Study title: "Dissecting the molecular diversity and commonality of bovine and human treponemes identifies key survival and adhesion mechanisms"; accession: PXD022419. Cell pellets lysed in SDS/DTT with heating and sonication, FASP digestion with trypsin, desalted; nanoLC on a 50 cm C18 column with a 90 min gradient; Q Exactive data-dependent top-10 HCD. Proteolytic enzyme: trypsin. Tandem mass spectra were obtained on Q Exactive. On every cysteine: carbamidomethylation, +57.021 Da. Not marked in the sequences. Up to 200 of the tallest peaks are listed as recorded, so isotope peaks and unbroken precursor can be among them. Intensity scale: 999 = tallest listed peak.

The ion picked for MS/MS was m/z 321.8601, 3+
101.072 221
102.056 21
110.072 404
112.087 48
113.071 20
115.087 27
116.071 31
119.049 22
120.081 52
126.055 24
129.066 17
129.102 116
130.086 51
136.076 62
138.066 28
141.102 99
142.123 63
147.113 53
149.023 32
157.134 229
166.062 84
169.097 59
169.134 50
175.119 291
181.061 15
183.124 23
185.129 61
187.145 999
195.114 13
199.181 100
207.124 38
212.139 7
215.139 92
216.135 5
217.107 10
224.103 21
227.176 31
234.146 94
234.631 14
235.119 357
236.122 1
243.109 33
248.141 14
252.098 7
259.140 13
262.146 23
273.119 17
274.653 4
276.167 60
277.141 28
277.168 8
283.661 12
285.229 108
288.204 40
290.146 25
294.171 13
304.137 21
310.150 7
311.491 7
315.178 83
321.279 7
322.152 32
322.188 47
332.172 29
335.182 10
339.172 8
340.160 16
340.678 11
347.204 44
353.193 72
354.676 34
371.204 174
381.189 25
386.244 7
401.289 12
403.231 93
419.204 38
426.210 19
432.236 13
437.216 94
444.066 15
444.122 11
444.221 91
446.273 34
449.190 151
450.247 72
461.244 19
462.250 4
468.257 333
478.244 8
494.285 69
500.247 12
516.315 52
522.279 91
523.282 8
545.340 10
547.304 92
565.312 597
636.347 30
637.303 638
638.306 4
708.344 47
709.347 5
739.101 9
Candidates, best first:
* TLIAPPHSK [0.99]
PTMs: none; Molecular formula: C44H74N12O12; Precursor error: +3.7 ppm; Matched intensity: 56%; Source protein: Helicase HerA-like C-terminal domain-containing protein (HMPREF9195_00326, A0AA87NRK9); Neutral mass: 962.558 Da; Order not fixed by the main ion series: T1-L2
Assigned peaks: 147.113: y1 | 234.146: y2 | 371.204: y3 | 468.257: y4 | 234.631: y4++ | 565.312: y5 | 636.347: y6 | 215.139: b2 | 129.102: y1-H2O | 130.086: y1-NH3 | 216.135: y2-H2O | 353.193: y3-H2O | 450.247: y4-H2O | 547.304: y5-H2O | 187.145: a2 | 141.102: int(AP-CO) | 157.134: int(IA-CO) | 169.097: int(AP) | 185.129: int(IA) | 195.114: int(PP) | 199.181: int(LI-CO) | 207.124: int(PH-CO) | 227.176: int(LI) | 235.119: int(PH) | 322.152: int(PHS) | 332.172: int(PPH) | 419.204: int(PPHS) | 110.072: H immonium | 236.122: int(PH) isotope
Looks chimeric with: HRVEDALNATR (4+), giving 175.119: y1 | 276.167: y2 | 347.204: y3 | 461.244: y4 | 522.279: b4 | 637.303: b5 | 708.344: b6